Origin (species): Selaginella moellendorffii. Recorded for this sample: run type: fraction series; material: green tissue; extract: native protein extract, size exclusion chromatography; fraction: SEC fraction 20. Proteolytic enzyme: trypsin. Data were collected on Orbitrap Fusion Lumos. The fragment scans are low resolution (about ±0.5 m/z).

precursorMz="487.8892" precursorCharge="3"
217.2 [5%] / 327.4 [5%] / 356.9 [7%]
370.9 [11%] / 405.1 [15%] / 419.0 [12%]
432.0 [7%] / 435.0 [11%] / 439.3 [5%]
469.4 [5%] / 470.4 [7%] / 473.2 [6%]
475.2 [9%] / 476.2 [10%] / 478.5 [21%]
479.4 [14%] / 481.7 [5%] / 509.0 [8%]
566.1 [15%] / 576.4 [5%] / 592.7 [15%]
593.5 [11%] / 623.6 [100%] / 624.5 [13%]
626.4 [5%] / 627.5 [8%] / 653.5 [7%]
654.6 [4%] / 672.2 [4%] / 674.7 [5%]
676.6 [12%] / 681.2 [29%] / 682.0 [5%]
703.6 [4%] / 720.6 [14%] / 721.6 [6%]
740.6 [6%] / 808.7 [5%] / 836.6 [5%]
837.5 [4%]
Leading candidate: TDDFFPYADDKK
Posterior probability: 0.99
Alternative assignments: nothing close
Formula: C67H92N14O23
Calculated mass: 1460.6460 Da
Precursor error: -0.1 ppm
Explained intensity: 44%
Bond coverage: 5 of 11
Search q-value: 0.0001
Protein: Alpha-mannosidase (SELMODRAFT_103066, D8RWH1)
Residues whose order the peaks leave open: P6-Y7, A8-K12
Identified fragments:
  576.4 y5
  836.6 y7
  419.0 y7^2
  566.1 y9^2
  623.6 y10^2
  681.2 y11^2
  217.2 b2
  626.4 b5
  435.0 b7-18^2
  470.4 b8-18^2